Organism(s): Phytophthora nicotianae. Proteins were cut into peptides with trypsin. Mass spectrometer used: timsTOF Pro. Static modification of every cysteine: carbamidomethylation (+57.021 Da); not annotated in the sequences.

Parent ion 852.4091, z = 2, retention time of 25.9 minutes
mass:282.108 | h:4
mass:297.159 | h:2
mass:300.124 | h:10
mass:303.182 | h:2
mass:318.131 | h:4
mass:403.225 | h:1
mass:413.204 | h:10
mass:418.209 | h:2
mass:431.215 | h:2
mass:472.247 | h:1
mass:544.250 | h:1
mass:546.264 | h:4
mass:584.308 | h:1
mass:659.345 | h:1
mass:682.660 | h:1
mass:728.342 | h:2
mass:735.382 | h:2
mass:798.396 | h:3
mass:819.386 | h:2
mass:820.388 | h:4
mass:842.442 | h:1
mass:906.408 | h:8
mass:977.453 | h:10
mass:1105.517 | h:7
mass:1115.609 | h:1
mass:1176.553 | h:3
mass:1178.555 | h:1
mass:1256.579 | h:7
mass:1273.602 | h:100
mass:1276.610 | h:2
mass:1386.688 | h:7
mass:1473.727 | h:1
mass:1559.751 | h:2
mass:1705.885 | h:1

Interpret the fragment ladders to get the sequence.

The neutral mass calculated from the precursor m/z 852.4091 and charge 2+ is 1702.804 Da.

The y ladder begins at 19.018 (water plus a proton) and is read from the C-terminus:
y2 303.182: +284.164 = maybe Q + R; order not shown
y3 418.209: +115.027 = D
y4 546.264: +128.055 = Q
y5 659.345: +113.081 = L/I
y6 819.386: +160.041 = C(+57.02)
y7 906.408: +87.022 = S
y8 977.453: +71.045 = A
y9 1105.517: +128.064 = Q
y10 1176.553: +71.036 = A
y11 1273.602: +97.049 = P
y12 1386.688: +113.086 = L/I
y13 1473.727: +87.039 = S
Remainder from the last y ion to MH+: 230.08 = maybe E + T; order not shown

For the b series, read from the N-terminus and start from a proton (1.007):
b 318.131: +317.124 = maybe M + W; order not shown
b 431.215: +113.084 = L/I
b 798.396: +367.181 = an unread stretch

Together the steps give [230.08]SLPAQASCLQD[284.164], with each open stretch written as its mass. Any L could be I.

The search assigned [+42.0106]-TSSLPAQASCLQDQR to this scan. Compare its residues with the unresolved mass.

230.08 Da is [+42.0106]-TS, whose residues add up to 230.090.
284.164 Da is QR, whose residues add up to 284.160.
The peptide's calculated mass is 1702.794 Da.

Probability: 99%
Marked peaks: y(2) = 303.18, y(3) = 418.21, y(4) = 546.26, y(5) = 659.35, y(6) = 819.39, y(7) = 906.41, y(8) = 977.45, y(9) = 1105.52, y(10) = 1176.55, y(11) = 1273.60, y(12) = 1386.69, y(13) = 1473.73, b(3) = 318.13, b(4) = 431.22, b(8) = 798.40, y(9)-H2O^2+ = 544.25, y(11)-NH3 = 1256.58, y(13)-H2O^2+ = 728.34, b(3)-H2O = 300.12, b(4)-H2O = 413.20, int. PAQ = 297.16